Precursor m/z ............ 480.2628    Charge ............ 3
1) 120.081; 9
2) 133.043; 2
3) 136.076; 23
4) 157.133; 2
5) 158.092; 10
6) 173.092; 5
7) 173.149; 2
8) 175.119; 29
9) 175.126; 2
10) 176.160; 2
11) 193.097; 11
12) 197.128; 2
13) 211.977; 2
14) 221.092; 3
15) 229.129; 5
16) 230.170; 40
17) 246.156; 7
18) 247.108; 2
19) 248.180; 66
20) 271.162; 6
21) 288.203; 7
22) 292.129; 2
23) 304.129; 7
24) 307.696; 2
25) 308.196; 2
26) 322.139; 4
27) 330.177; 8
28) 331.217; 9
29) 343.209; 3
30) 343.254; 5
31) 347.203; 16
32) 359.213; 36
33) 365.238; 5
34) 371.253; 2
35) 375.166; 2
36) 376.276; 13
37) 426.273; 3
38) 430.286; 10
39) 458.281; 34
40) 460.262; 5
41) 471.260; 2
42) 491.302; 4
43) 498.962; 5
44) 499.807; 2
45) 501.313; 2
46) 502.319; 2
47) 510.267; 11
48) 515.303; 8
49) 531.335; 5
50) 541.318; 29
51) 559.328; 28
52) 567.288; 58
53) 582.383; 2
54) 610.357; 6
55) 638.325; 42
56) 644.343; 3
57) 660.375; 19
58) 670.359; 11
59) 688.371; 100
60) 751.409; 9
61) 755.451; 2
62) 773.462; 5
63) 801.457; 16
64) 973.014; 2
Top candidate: [TMT6plex]-EVTELAGYTAR
P(correct): 0.99
Chemical formula: C60[13C]4H104N15[15N]O21; Theoretical neutral mass: 1437.7666 Da; Bonds covered: 10 of 10; Precursor neutral mass: 1437.767 Da; Order not shown by the fragments: none
Labelled peaks: 136.08 (immonium Y), 158.09 (y1-NH3+), 173.09 (int(TA)), 175.12 (y1+), 193.10 (int(GY-CO)), 221.09 (int(GY)), 229.13 (y2-NH3+), 230.17 (intact tag), 246.16 (y2+), 292.13 (int(AGY)), 304.13 (int(GYT-H2O)), 322.14 (int(GYT)), 330.18 (y3-NH3+), 331.22 (a1+), 347.20 (y3+), 359.21 (b1+), 430.29 (a2+), 458.28 (b2+), 510.27 (y4+), 531.34 (a3+), 541.32 (b3-H2O+), 559.33 (b3+), 567.29 (y5+), 638.33 (y6+), 660.38 (a4+), 670.36 (b4-H2O+), 688.37 (b4+), 751.41 (y7+), 773.46 (a5+), 801.46 (b5+)

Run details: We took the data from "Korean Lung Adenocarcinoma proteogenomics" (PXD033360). The sample was obtained from Homo sapiens. Sample details: material: lung tissue; clinical group: never-smoker lung adenocarcinoma without EGFR or ALK alteration; extract: tryptic peptides, high-pH reversed-phase fraction, global proteome; fraction: 5. Peptides were generated by digestion with trypsin. Instrument and fragmentation method: Q Exactive, HCD.